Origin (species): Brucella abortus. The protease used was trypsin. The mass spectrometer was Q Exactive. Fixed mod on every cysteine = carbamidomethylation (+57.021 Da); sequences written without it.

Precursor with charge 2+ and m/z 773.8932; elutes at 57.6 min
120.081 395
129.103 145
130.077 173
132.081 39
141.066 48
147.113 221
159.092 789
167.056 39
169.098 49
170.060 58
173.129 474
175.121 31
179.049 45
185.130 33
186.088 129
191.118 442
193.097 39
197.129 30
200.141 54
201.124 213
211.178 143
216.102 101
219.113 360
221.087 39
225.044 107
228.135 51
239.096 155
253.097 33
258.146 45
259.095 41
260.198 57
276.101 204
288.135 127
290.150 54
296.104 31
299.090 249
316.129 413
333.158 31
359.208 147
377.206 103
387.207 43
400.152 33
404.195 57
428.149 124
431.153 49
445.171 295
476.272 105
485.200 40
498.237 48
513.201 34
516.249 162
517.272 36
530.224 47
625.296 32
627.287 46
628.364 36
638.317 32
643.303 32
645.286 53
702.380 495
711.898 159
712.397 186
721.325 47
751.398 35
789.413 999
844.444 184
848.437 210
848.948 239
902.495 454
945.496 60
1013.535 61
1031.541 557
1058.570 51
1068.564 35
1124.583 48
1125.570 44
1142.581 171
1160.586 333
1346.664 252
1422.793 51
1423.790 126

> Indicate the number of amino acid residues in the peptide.
14 residues long.

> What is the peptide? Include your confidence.
TVWEEISGGNDVIK (confidence 99%)

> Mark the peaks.
147.113 (y1), 260.198 (y2), 702.380 (y7), 789.413 (y8), 902.495 (y9), 1031.541 (y10), 1160.586 (y11), 1346.664 (y12), 201.124 (b2), 387.207 (b3), 516.249 (b4), 645.286 (b5), 129.103 (y1-H2O), 1013.535 (y10-H2O), 1142.581 (y11-H2O), 498.237 (b4-H2O), 627.287 (b5-H2O), 173.129 (a2), 359.208 (a3), 258.146 (int. ISG), 259.095 (int. EE), 288.135 (int. WE-CO), 316.129 (int. WE), 445.171 (int. WEE), 159.092 (immonium W)